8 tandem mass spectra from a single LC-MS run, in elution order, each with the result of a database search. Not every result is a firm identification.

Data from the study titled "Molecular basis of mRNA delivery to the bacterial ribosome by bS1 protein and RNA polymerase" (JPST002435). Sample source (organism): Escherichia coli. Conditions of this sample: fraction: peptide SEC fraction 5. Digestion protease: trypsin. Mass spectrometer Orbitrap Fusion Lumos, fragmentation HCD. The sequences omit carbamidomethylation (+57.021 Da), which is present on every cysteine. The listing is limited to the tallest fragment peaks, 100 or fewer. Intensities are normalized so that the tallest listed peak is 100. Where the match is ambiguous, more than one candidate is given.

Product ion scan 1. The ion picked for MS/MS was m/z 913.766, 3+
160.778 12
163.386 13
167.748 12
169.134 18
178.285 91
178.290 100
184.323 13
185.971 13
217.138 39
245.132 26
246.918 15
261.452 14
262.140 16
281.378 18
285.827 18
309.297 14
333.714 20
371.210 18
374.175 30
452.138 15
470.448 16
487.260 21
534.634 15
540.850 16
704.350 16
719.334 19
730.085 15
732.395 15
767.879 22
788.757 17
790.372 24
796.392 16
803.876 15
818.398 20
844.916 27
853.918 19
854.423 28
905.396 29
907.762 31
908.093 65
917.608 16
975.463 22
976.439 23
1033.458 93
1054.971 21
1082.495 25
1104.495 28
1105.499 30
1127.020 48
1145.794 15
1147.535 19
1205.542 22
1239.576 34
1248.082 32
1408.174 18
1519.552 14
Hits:
1. LMEIAQQQHAQQQTAGADASANNAKD, 0.90
Explained intensity: 54%
Fragment ions:
m/z 217.138: a2
m/z 245.132: b2
m/z 262.140: y2
m/z 374.175: b3
m/z 487.260: b4
m/z 719.334: y7
m/z 767.879: b13++
m/z 790.372: y8
m/z 818.398: b14++
m/z 844.916: b15-H2O++
m/z 853.918: b15++
m/z 854.423: b15++ M+1
m/z 905.396: y9
m/z 907.762: precursor-H2O+++
m/z 908.093: precursor-NH3+++
m/z 975.463: b18++
m/z 976.439: y10
m/z 1033.458: y11
m/z 1082.495: y21-H2O++
m/z 1104.495: y12
m/z 1105.499: y12 M+1
m/z 1127.020: y22++
m/z 1205.542: y13
m/z 1239.576: b24++
m/z 1248.082: y24++

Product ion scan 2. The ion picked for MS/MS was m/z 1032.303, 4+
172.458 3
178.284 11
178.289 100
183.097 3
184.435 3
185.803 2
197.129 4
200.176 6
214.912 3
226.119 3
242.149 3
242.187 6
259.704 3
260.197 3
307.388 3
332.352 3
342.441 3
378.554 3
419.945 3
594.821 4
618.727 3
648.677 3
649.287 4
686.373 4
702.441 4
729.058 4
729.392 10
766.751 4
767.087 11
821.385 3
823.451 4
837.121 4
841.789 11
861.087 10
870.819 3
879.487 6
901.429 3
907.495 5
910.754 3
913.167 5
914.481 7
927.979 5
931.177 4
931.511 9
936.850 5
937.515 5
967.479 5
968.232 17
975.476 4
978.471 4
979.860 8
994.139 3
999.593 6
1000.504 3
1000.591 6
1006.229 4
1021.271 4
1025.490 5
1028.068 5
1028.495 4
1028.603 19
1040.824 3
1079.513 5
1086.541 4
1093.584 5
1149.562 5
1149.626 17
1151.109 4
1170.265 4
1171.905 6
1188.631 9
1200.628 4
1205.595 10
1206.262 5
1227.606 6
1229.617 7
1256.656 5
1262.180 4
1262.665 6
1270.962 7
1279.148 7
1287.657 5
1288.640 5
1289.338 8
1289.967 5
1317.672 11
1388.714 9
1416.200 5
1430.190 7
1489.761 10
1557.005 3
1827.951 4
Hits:
1. AAVKGNVINLSLGFSHPVDHQLPAGITAECPTQTEIVLK as its M+1 isotope, 0.80
Fragment ions:
m/z 226.119: internal PAG
m/z 242.149: b3
m/z 242.187: y2-H2O
m/z 260.197: y2
m/z 594.821: y10++
m/z 686.373: b20+++
m/z 702.441: y6
m/z 729.058: b21+++
m/z 729.392: b21+++ M+1
m/z 766.751: b22+++
m/z 767.087: b22+++ M+1
m/z 841.789: b25+++
m/z 879.487: b26+++
m/z 913.167: b27+++
m/z 914.481: y17++
m/z 936.850: b28+++
m/z 979.860: b29+++
m/z 1028.603: y9
m/z 1149.626: b22++
m/z 1188.631: y10
m/z 1262.180: b25++
m/z 1289.338: b37+++
m/z 1317.672: y11
m/z 1388.714: y12
m/z 1489.761: y13
m/z 1827.951: y17

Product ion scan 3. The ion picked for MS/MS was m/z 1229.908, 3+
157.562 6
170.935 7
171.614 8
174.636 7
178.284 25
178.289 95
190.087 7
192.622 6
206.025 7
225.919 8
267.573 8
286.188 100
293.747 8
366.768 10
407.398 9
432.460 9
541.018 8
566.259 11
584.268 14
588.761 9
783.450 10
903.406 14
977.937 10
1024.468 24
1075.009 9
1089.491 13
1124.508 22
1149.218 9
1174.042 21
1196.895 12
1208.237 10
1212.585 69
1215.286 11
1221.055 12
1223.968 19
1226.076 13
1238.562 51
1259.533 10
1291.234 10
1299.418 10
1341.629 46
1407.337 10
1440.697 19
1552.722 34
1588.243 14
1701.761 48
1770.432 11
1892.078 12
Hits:
1. TPEGQAPEEIIMDQHEEIEAVEPEASAEQVDPR(+14.02), 0.35
Fragment ions:
m/z 286.188: y2
m/z 566.259: b6-H2O
m/z 584.268: b6
m/z 903.406: b16++
m/z 1024.468: b18++
m/z 1075.009: y19++
m/z 1124.508: b20++
m/z 1174.042: b21++
m/z 1212.585: y11
m/z 1238.562: b22++
m/z 1341.629: y12
m/z 1440.697: y13
m/z 1552.722: y27++
m/z 1588.243: y28++
m/z 1701.761: b31++

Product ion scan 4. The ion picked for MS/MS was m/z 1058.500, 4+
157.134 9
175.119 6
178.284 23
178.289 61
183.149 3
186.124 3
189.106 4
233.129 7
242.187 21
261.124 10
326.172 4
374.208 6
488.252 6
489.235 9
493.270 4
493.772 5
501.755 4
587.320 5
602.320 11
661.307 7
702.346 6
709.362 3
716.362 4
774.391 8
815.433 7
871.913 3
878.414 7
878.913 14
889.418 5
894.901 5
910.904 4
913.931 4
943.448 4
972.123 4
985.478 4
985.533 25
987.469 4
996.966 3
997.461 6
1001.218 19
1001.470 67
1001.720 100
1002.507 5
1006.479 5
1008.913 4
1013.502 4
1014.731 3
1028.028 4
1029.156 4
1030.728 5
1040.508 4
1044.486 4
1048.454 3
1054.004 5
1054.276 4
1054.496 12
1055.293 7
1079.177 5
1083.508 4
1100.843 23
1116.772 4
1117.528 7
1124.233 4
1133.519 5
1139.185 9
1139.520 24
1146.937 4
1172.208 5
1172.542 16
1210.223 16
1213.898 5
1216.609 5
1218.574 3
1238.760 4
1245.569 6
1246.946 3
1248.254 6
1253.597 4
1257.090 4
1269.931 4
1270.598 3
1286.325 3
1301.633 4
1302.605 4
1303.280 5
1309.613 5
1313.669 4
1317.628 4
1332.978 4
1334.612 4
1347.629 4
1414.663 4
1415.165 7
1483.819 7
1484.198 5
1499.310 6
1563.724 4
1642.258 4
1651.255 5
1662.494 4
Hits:
1. LDPYINVDPGTMSPIQHGEVFVTEDGAETDLDLGHYER as its M+1 isotope, 0.60
2. LDPYINVDPGTMSPIQ(+0.98)HGEVFVTEDGAETDLDLGHYER, 0.25
Fragment ions (top candidate):
m/z 175.119: y1
m/z 326.172: b3
m/z 374.208: internal PYI
m/z 488.252: internal PYIN
m/z 489.235: b4
m/z 501.755: y8++
m/z 587.320: internal PYINV
m/z 602.320: b5
m/z 661.307: y5
m/z 702.346: internal PYINVD
m/z 716.362: b6
m/z 774.391: y6
m/z 815.433: b7
m/z 889.418: y7
m/z 910.904: y16++
m/z 972.123: y26+++
m/z 985.478: y8-NH3
m/z 1001.218: y36++++
m/z 1001.470: y36++++ M+1
m/z 1001.720: y36++++ M+2
m/z 1002.507: y8
m/z 1083.508: y19++
m/z 1100.843: y30+++
m/z 1117.528: y9
m/z 1139.185: y31+++
m/z 1139.520: y20-NH3++
m/z 1172.208: y32+++
m/z 1172.542: y32+++ M+1
m/z 1210.223: y33+++
m/z 1218.574: y10
m/z 1309.613: b36+++
m/z 1334.612: y36+++
m/z 1347.629: y11
m/z 1642.258: y30-NH3++

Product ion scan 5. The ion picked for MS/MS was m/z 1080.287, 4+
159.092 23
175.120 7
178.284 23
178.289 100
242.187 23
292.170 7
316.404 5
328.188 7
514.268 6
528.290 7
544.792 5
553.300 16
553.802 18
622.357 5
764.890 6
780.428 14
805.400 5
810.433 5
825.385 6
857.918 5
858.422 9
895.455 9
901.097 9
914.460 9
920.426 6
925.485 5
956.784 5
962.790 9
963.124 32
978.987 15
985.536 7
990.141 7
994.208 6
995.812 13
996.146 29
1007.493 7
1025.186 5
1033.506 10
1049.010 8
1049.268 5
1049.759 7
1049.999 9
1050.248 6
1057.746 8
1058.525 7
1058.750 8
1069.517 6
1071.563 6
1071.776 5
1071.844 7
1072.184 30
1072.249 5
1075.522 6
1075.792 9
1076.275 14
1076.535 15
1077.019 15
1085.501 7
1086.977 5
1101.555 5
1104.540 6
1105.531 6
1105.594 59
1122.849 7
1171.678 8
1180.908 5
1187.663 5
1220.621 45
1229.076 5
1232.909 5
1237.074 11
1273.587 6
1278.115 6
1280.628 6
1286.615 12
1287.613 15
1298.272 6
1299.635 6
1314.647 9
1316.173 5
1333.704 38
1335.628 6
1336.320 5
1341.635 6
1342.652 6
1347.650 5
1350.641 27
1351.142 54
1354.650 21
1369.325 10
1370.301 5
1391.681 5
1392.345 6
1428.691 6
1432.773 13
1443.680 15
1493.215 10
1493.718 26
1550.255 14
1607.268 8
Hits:
1. KSYPQHTIITE(+14.02)ESGELEGTDQDVQWVIDPLDGTTNFIK, 0.15
2. KSYPQHTIITEE(+14.02)SGELEGTDQDVQWVIDPLDGTTNFIK, 0.15
Fragment ions (top candidate):
m/z 159.092: immonium W
m/z 242.187: y2-H2O
m/z 328.188: internal VID
m/z 514.268: internal WVID
m/z 544.792: y10-NH3++
m/z 553.300: y10++
m/z 553.802: y10++ M+1
m/z 622.357: y5
m/z 764.890: b13++
m/z 780.428: y7
m/z 825.385: b7-NH3
m/z 857.918: b15++
m/z 858.422: b15++ M+1
m/z 895.455: y8
m/z 914.460: b16++
m/z 962.790: b25+++
m/z 978.987: b17++
m/z 995.812: b26+++
m/z 996.146: b26+++ M+1
m/z 1007.493: b18++
m/z 1033.506: b27+++
m/z 1049.010: b19-H2O++
m/z 1071.844: b28+++
m/z 1075.792: precursor-H2O++++
m/z 1105.594: y10
m/z 1220.621: y11
m/z 1237.074: b22++
m/z 1286.615: b23++
m/z 1333.704: y12
m/z 1341.635: b24-H2O++
m/z 1350.641: b24++
m/z 1351.142: b24++ M+1
m/z 1432.773: y13
m/z 1443.680: b25++
m/z 1493.215: b26++
m/z 1493.718: b26++ M+1
m/z 1607.268: b28++

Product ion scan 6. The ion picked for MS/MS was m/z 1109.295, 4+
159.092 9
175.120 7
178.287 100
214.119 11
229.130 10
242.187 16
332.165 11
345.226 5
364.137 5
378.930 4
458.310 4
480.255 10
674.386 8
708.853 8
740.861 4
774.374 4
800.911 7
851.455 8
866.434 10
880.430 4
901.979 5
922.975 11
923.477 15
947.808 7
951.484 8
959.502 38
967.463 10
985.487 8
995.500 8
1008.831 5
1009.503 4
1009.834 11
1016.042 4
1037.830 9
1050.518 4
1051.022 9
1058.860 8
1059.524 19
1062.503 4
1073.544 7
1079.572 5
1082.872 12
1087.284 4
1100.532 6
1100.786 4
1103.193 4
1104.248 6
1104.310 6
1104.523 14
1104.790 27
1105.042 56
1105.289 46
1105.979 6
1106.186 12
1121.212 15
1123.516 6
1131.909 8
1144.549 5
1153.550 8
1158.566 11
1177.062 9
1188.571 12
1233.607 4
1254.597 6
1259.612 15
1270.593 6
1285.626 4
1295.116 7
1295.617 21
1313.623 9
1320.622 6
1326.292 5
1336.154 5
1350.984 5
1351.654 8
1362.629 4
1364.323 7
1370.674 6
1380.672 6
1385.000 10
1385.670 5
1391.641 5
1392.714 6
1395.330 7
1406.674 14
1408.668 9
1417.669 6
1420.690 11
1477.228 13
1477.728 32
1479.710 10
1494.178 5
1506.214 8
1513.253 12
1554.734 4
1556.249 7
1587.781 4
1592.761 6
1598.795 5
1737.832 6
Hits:
1. ALPEWHRPEELLEMLGSEPQKQNQWFADNPGMSELGLR as its M+1 isotope, 0.90
Explained intensity: 43%
Fragment ions:
m/z 159.092: immonium W
m/z 175.120: y1
m/z 345.226: y3
m/z 458.310: y4
m/z 480.255: y9++
m/z 674.386: y6
m/z 800.911: b13++
m/z 866.434: b14++
m/z 922.975: b15++
m/z 923.477: b15++ M+1
m/z 947.808: b24+++
m/z 951.484: b16++
m/z 959.502: y9
m/z 1009.834: b25+++
m/z 1050.518: b18-H2O++
m/z 1051.022: b18-H2O++ M+1
m/z 1058.860: b26+++
m/z 1059.524: b18++
m/z 1073.544: y10
m/z 1104.790: precursor-NH3++++
m/z 1105.042: precursor-NH3++++ M+1
m/z 1105.289: precursor-NH3++++ M+2
m/z 1158.566: y20++
m/z 1188.571: y11
m/z 1259.612: y12
m/z 1295.116: y23++
m/z 1295.617: y23++ M+1
m/z 1351.654: y24++
m/z 1406.674: y13
m/z 1408.668: y25-NH3++
m/z 1587.781: b26++
m/z 1592.761: y14
m/z 1737.832: b29++

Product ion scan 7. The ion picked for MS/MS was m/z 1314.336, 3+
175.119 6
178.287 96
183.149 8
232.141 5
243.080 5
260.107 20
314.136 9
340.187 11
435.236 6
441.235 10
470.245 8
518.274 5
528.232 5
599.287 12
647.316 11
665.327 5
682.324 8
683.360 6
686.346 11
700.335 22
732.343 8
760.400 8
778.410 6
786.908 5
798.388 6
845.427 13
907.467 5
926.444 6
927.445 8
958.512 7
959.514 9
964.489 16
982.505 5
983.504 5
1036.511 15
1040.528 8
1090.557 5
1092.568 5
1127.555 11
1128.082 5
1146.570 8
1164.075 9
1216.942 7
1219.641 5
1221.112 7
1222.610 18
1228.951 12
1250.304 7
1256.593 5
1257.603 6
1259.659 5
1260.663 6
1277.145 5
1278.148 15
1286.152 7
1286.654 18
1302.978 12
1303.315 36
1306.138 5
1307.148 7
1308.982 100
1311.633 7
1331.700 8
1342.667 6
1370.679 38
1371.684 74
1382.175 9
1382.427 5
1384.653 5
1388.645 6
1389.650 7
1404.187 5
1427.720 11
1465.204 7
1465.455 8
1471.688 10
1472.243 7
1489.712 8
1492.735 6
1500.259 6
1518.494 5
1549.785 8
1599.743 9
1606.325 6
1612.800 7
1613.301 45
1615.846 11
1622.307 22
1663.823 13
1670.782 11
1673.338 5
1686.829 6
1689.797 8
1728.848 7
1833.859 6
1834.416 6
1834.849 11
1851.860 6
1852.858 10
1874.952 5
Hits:
1. GHHTDIAIIMGLAGNLPDTVDIDSIPSFIQDVNTHGR as its M+1 isotope, 0.55
2. GHHTDIAIIMGLAGNLPDTVDIDSIPSFIQ(+0.98)DVNTHGR, 0.30
Fragment ions (top candidate):
m/z 175.119: y1
m/z 232.141: y2
m/z 314.136: b3-H2O
m/z 470.245: y4
m/z 683.360: y6
m/z 732.343: b7
m/z 798.388: y7
m/z 845.427: b8
m/z 926.444: y8
m/z 927.445: y8 M+1
m/z 958.512: b9
m/z 959.514: b9 M+1
m/z 964.489: b19++
m/z 1128.082: b22++
m/z 1146.570: b11
m/z 1256.593: y11-NH3
m/z 1257.603: y11-NH3 M+1
m/z 1259.659: b12
m/z 1260.663: b12 M+1
m/z 1277.145: y23++
m/z 1370.679: y12
m/z 1371.684: y12 M+1

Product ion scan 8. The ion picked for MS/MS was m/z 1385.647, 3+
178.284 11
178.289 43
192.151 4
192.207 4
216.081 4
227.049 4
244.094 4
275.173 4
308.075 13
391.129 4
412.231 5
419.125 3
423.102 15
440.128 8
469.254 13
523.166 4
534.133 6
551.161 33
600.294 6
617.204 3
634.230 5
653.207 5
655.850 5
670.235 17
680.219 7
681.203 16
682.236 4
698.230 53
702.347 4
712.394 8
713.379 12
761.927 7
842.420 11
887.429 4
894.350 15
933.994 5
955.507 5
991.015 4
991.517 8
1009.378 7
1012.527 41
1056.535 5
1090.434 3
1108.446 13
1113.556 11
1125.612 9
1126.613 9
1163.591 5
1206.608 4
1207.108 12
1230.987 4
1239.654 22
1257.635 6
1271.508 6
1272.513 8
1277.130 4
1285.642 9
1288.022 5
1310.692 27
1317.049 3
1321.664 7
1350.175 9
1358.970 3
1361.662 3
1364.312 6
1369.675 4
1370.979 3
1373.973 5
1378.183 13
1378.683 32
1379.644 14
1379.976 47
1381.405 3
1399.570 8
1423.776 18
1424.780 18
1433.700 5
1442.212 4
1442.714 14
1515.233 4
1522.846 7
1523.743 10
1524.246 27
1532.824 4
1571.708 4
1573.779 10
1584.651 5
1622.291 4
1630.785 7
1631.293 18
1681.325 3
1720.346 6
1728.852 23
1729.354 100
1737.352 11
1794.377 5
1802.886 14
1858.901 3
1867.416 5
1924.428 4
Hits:
1. CM(+15.99)DQFPVDVYQGGAGTSVN(+0.98)MNTNEVLANIGLELMGHQK, 0.50
2. CM(+15.99)DQFPVDVYQGGAGTSVNMNTNEVLANIGLELMGHQK as its M+1 isotope, 0.25
Fragment ions (top candidate):
m/z 244.094: internal DQ
m/z 275.173: y2
m/z 308.075: b2
m/z 391.129: internal M(+15.99)DQ
m/z 412.231: y3
m/z 423.102: b3
m/z 469.254: y4
m/z 523.166: a4
m/z 534.133: b4-NH3
m/z 551.161: b4
m/z 600.294: y5
m/z 634.230: b5-CH4SO
m/z 655.850: y12++
m/z 670.235: a5
m/z 680.219: b5-H2O
m/z 681.203: b5-NH3
m/z 698.230: b5
m/z 702.347: internal PVDVYQ
m/z 712.394: y13++
m/z 713.379: y6
m/z 761.927: y14++
m/z 842.420: y7
m/z 894.350: b7
m/z 933.994: y17++
m/z 955.507: y8
m/z 991.015: y18++
m/z 991.517: y18++ M+1
m/z 1009.378: b8
m/z 1012.527: y9
m/z 1056.535: y19++
m/z 1090.434: b9-H2O
m/z 1108.446: b9
m/z 1125.612: y10
m/z 1126.613: y10 M+1
m/z 1163.591: y21++
m/z 1207.108: y22++
m/z 1239.654: y11
m/z 1257.635: y23++
m/z 1271.508: b10
m/z 1272.513: b10 M+1
m/z 1277.130: y24-H2O++
m/z 1310.692: y12
m/z 1321.664: y25++
m/z 1350.175: y26++
m/z 1364.312: precursor-CH4SO+++
m/z 1369.675: y27-H2O++
m/z 1378.683: y27++
m/z 1379.644: precursor-H2O+++
m/z 1379.976: precursor-NH3+++
m/z 1399.570: b11
m/z 1423.776: y13
m/z 1424.780: y13 M+1
m/z 1433.700: y28-H2O++
m/z 1442.714: y28++
m/z 1515.233: y29-H2O++
m/z 1522.846: y14
m/z 1524.246: y29++
m/z 1573.779: y30++
m/z 1584.651: b14
m/z 1622.291: y31-H2O++
m/z 1631.293: y31++
m/z 1720.346: y33-H2O++
m/z 1729.354: y33++
m/z 1794.377: y34-NH3++
m/z 1802.886: y34++
m/z 1924.428: y36++